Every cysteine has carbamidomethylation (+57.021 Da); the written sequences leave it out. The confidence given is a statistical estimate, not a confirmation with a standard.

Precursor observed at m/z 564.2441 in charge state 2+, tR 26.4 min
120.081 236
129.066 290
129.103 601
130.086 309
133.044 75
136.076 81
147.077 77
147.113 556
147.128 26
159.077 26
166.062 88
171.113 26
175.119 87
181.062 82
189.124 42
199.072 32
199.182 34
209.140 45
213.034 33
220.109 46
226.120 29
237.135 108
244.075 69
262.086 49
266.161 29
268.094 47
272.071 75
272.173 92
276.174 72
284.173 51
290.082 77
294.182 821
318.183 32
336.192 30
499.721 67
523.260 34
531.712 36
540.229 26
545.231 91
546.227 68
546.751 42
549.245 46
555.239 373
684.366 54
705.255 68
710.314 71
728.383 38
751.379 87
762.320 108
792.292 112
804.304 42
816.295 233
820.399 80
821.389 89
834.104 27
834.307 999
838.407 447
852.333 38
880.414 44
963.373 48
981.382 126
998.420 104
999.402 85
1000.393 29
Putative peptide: [Acetyl]-SCSGREDFK
Est. probability: 0.90
Chemical formula: C45H70N14O18S
Matched intensity: 67%
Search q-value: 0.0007
Residues the ladder does not order: G4-D7
Interpreted peaks: b7 at 834.307, y2 at 294.182, y1-H2O at 129.103, y1 at 147.113, y7 at 838.407, precursor-H2O 2+ at 555.239, y1-NH3 at 130.086, imm(F) at 120.081, b7-H2O at 816.295, b8 at 981.382, y7-NH3 at 821.389, y6 at 751.379, y7-H2O at 820.399, b2 at 290.082, imm(C(cam)) at 133.044, b2-H2O at 272.071, y2-H2O at 276.174, y8 2+ at 499.721, a2 at 262.086, b8-H2O at 963.373

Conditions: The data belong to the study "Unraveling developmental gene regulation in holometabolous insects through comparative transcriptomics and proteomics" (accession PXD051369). The sample originates from Bombyx mori. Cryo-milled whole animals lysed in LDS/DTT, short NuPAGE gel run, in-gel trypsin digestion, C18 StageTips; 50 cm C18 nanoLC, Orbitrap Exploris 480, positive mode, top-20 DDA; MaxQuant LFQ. Experimental condition: material: whole animal; time: pupa, day 3 post-pupation; stage: pupa. Enzyme used for proteolysis: trypsin. Setup: Orbitrap Exploris 480, HCD.